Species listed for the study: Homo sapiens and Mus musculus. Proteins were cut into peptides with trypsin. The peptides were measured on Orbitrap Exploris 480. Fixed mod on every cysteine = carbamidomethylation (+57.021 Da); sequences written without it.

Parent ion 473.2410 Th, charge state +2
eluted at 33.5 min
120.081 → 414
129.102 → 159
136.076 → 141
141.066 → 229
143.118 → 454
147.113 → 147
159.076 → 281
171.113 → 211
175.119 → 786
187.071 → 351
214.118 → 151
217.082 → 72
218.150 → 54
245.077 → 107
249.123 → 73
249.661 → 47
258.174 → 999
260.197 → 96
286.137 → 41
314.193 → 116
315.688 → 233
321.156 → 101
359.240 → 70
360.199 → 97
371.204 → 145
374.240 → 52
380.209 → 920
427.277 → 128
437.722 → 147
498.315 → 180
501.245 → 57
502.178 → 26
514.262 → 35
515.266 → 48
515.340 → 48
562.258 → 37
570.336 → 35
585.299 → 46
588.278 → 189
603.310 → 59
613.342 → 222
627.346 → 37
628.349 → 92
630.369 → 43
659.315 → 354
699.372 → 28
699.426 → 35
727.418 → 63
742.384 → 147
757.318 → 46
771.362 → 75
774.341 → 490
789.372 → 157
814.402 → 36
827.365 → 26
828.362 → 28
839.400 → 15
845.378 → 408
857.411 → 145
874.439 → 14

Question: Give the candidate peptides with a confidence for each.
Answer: ADEDALRR
Conf.: 99%

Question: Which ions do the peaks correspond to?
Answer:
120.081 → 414 ?
129.102 → 159 ?
136.076 → 141 ?
141.066 → 229 ?
143.118 → 454 ?
147.113 → 147 ?
159.076 → 281 a2+
171.113 → 211 ?
175.119 → 786 y1+
187.071 → 351 b2+
214.118 → 151 ?
217.082 → 72 internal DE-CO
218.150 → 54 ?
245.077 → 107 internal DE
249.123 → 73 ?
249.661 → 47 y4-NH3++
258.174 → 999 y4++
260.197 → 96 ?
286.137 → 41 ?
314.193 → 116 y2-NH3+
315.688 → 233 y5++
321.156 → 101 ?
359.240 → 70 ?
360.199 → 97 ?
371.204 → 145 y6-H2O++
374.240 → 52 ?
380.209 → 920 y6++
427.277 → 128 y3-NH3+
437.722 → 147 y7++
498.315 → 180 y4-NH3+
501.245 → 57 ?
502.178 → 26 b5+
514.262 → 35 ?
515.266 → 48 ?
515.340 → 48 y4+
562.258 → 37 ?
570.336 → 35 ?
585.299 → 46 ?
588.278 → 189 ?
603.310 → 59 ?
613.342 → 222 y5-NH3+
627.346 → 37 ?
628.349 → 92 ?
630.369 → 43 y5+
659.315 → 354 ?
699.372 → 28 ?
699.426 → 35 ?
727.418 → 63 ?
742.384 → 147 y6-NH3+
757.318 → 46 ?
771.362 → 75 b7+
774.341 → 490 ?
789.372 → 157 ?
814.402 → 36 ?
827.365 → 26 ?
828.362 → 28 ?
839.400 → 15 ?
845.378 → 408 ?
857.411 → 145 y7-NH3+
874.439 → 14 y7+

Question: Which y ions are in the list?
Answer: y1, y4, y5, y6 and y7.

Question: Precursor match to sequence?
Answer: The error is -0.1 ppm, given a calculated m/z of 473.2411.

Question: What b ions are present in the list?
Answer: b2, b5 and b7.